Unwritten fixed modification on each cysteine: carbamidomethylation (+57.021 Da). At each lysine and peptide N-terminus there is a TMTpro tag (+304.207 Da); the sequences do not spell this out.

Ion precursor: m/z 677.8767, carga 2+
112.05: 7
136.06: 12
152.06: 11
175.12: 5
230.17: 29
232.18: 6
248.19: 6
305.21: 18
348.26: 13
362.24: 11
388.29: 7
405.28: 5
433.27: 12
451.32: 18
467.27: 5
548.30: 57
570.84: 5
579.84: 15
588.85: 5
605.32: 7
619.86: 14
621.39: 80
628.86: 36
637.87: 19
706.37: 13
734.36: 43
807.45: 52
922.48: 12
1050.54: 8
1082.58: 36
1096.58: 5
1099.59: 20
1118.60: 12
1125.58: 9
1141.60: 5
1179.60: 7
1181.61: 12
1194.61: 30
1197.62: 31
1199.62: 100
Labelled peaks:
305.21 whole tag
405.28 a1
433.27 b1
451.32 y1
548.30 b2
807.45 y5
922.48 y6
Call: QDPSGDK
Est. probability: 85%
Alternative assignments: another sequence or form - 15%
Chemical formula: C45[13C]14H97N11[15N]4O20
Theoretical neutral mass: 1353.7385 Da
Matched intensity: 22%
Cleavages seen: 3 of 6
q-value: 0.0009
Source protein: L antigen family member 3 (Ctag2, Q9D9S4)
Position in protein: 2-8
Observed mass: 1353.739 Da

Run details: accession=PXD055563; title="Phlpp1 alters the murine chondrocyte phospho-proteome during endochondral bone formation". Material from Mus musculus was analysed. Conditions of this sample: material: chondrocytes; extract: phosphopeptide enriched (Fe-NTA); fraction: 07. The digesting enzyme was trypsin. Mass spectrometer used: Orbitrap Fusion Lumos.